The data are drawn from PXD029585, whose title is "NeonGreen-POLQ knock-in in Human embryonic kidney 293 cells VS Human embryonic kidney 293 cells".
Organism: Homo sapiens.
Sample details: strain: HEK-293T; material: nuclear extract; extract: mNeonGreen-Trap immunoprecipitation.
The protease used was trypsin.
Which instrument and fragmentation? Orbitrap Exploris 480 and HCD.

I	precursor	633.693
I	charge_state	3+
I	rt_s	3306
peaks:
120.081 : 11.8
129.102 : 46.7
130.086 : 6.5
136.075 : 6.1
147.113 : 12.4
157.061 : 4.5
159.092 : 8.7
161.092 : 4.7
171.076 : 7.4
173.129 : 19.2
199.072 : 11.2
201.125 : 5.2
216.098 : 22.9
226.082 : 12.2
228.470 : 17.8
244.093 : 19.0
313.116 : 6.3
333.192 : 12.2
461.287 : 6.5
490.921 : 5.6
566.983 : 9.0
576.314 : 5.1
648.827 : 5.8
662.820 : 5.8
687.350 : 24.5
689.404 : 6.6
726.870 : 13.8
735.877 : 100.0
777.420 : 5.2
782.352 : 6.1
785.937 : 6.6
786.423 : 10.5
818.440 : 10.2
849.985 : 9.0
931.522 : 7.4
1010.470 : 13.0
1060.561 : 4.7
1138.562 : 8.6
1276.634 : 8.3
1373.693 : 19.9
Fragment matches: 147.113 (y1 +K), 785.937 (y15^2), 849.985 (y16^2 +K), 201.125 (b2 +SI), 129.102 (y1-H2O), 130.086 (y1-NH3), 777.420 (y15-NH3^2), 173.129 (a2)
Peptide call: SIKENASAGVERLLLGNK 0.60
Precursor neutral mass: 1898.057 Da
Probably co-isolated: NESTPPSEELELDKWK, 3+, precursor 634.64. Ions: 244.093 (b2), 333.192 (y2), 461.287 (y3), 576.314 (y4), 818.440 (y6), 931.522 (y7), 1060.561 (y8), 1276.634 (y10), 1373.693 (y11)